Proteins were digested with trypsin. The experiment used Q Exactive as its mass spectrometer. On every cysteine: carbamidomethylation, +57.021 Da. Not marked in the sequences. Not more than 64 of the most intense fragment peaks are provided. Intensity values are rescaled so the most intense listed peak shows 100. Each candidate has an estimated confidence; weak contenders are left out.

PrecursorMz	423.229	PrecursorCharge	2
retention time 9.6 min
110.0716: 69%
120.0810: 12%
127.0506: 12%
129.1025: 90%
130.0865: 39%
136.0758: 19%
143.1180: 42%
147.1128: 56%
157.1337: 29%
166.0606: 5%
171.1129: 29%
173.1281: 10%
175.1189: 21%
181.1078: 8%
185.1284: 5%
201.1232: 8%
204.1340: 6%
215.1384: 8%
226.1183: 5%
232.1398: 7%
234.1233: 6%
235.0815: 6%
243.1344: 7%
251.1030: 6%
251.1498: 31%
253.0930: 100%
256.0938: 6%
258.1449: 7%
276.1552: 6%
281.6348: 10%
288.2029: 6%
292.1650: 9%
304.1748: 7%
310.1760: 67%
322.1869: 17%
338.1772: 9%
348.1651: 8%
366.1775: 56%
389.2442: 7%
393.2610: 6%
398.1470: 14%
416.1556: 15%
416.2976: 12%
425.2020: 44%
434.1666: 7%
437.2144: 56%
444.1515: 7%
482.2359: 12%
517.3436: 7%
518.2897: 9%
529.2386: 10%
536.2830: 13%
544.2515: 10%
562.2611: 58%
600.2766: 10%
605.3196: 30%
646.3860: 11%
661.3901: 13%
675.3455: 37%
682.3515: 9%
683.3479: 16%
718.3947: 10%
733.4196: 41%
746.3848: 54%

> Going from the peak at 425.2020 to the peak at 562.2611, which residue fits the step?
Between the peaks lies a gap of 137.0591, matching histidine (H), for which the residue mass is 137.0589.

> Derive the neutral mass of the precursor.
844.443 Da = 2 × (m/z − 1.00728).

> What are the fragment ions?
| m/z | ion |
|---|---|
| 147.1128 | y1+ +K |
| 310.1760 | y2+ +Y |
| 425.2020 | y3+ +D |
| 562.2611 | y4+ +H |
| 281.6348 | y4++ |
| 675.3455 | y5+ +L |
| 338.1772 | y5++ |
| 746.3848 | y6+ +A |
| 171.1129 | b2+ +VA |
| 536.2830 | b5+ +LHD |
| 129.1025 | y1-H2O+ |
| 130.0865 | y1-NH3+ |
| 292.1650 | y2-H2O+ |
| 544.2515 | y4-H2O+ |
| 143.1180 | a2+ |
| 157.1337 | internal AL-CO |
| 185.1284 | internal AL |
| 251.1498 | internal LH |
| 253.0930 | internal HD |
| 322.1869 | internal ALH |
| 366.1775 | internal LHD |
| 416.1556 | internal HDY |
| 437.2144 | internal ALHD |
| 529.2386 | internal LHDY |
| 110.0716 | immonium H |
| 136.0758 | immonium Y |

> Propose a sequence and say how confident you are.
VALHDYK, probability 0.99

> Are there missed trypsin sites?
Missed sites: 0.

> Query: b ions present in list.
b2 and b5.

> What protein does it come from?
Cytochrome P450 (CYP6AQ1, F1DPP0), residues 386 to 392; the same sequence is also encoded elsewhere (other genes: 1).